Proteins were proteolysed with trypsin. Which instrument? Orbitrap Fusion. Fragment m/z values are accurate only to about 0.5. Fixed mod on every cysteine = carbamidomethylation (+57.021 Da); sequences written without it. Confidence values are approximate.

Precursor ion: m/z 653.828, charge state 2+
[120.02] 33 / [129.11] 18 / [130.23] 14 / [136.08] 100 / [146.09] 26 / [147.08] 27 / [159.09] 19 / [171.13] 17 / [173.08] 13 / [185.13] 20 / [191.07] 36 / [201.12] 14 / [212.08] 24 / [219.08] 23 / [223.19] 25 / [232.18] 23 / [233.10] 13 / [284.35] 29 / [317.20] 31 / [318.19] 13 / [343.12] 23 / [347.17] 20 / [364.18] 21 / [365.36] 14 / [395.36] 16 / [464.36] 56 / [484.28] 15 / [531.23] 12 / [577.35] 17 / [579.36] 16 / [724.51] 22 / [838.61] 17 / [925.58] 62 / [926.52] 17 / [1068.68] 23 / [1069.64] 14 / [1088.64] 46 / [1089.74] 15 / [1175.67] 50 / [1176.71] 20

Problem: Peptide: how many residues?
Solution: It contains 11 residues.

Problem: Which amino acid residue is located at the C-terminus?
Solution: Residue: lysine (K).

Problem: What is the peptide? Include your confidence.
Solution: MSYSNFIFGLK, 0.99

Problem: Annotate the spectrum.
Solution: {"imm. F": 120.02, "y1-H2O": 129.11, "imm. Y": 136.08, "y1": 147.08, "a2": 191.07, "b2-H2O": 201.12, "b2": 219.08, "y3": 317.20, "b3-H2O": 364.18, "y4": 464.36, "y5": 577.35, "y10-H2O^2": 579.36, "y6": 724.51, "y7": 838.61, "y8": 925.58, "y8 M+1": 926.52, "y9": 1088.64, "y9 M+1": 1089.74, "y10": 1175.67, "y10 M+1": 1176.71}

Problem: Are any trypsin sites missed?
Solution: No missed cleavages.

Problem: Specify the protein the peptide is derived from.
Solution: Large ribosomal subunit protein bL20 (rplT, P57228), residues 74 to 84.

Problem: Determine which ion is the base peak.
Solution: m/z 136.08: imm. Y, the immonium ion of tyrosine.